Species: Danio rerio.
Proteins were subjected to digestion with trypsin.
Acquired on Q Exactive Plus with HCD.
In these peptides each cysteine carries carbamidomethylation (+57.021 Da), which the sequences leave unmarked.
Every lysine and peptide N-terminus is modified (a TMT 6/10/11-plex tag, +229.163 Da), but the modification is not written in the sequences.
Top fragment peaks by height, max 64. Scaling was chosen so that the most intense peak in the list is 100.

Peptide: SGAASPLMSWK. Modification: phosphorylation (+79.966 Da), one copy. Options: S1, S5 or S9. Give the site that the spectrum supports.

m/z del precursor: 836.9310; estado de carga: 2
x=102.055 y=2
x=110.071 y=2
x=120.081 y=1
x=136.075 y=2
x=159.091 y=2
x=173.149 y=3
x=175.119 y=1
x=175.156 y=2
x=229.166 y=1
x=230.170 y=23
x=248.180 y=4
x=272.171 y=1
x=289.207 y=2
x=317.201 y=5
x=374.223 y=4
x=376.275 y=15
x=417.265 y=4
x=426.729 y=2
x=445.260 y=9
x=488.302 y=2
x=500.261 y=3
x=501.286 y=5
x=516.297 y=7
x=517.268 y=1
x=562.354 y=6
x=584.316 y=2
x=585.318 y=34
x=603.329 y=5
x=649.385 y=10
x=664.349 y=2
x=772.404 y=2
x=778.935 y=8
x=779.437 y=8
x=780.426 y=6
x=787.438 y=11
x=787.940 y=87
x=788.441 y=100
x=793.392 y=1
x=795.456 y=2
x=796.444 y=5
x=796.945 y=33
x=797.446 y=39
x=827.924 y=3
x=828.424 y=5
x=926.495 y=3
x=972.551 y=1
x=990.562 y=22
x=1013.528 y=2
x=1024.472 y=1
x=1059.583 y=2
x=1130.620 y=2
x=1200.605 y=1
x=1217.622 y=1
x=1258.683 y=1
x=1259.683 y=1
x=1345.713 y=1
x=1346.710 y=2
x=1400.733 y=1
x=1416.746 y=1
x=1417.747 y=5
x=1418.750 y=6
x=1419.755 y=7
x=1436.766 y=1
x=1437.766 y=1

Modification site S5, peptide SGAAS[Phospho]PLMSWK. b1 at 317.201, b3 at 445.260 and b4 at 516.297 can be explained by S5 but not by S1. Placement on S5 fits y3 at 649.385, y4 at 780.426 and y6 at 990.562; placement on S9 does not.

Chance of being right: 0.99
Assigned peaks:
m/z 159.091: imm(W)
m/z 230.170: whole tag
m/z 289.207: a1
m/z 317.201: b1
m/z 374.223: b2
m/z 376.275: y1
m/z 417.265: a3
m/z 445.260: b3
m/z 488.302: a4
m/z 516.297: b4
m/z 562.354: y2
m/z 585.318: b5-H3PO4
m/z 649.385: y3
m/z 780.426: y4
m/z 787.940: parent-H3PO4^2+
m/z 788.441: parent-H3PO4^2+ 13C
m/z 795.456: b7-H3PO4
m/z 827.924: parent-H2O^2+
m/z 828.424: parent-H2O^2+ 13C
m/z 926.495: b8-H3PO4
m/z 972.551: y6-H2O
m/z 990.562: y6
m/z 1013.528: b9-H3PO4
m/z 1024.472: b8
m/z 1059.583: y7-H3PO4
m/z 1130.620: y8-H3PO4
m/z 1258.683: y10-H3PO4
m/z 1259.683: y10-H3PO4 13C